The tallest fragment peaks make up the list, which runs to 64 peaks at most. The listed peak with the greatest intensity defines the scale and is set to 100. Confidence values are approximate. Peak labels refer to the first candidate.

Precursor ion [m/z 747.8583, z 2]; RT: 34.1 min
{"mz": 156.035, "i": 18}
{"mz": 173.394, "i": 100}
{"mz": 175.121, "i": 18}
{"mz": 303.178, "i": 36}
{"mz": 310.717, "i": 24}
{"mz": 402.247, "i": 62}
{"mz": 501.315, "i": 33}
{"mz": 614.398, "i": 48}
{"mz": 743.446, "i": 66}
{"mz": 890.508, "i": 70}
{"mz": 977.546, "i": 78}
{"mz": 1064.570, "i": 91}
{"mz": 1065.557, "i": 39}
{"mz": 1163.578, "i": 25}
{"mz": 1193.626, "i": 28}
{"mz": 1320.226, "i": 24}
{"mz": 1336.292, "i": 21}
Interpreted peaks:
y1 +R	175.121
y3 +AG	303.178
y4 +V	402.247
y5 +V	501.315
y6 +L	614.398
y7 +E	743.446
y8 +F	890.508
y9 +S	977.546
y10 +S	1064.570
y11 +E	1193.626
Possible identities:
* EGDESSFELVVAGR (confidence 0.99)
Mods: none
Formula: C63H99N17O25
Calculated mass: 1493.6998 Da
Mass error: +1.5 ppm
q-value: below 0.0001
Observed mass: 1493.702 Da
Stretches of unproven order: E1-D3, A12-G13

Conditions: Source species: Ferrimicrobium acidiphilum DSM 19497. Sample conditions: run type: fraction series; strain: DSM 19497; material: cells; fraction: basic reverse phase fraction 05. Proteins were proteolysed with trypsin. The measurements used Orbitrap Fusion as the mass spectrometer and HCD for fragmentation.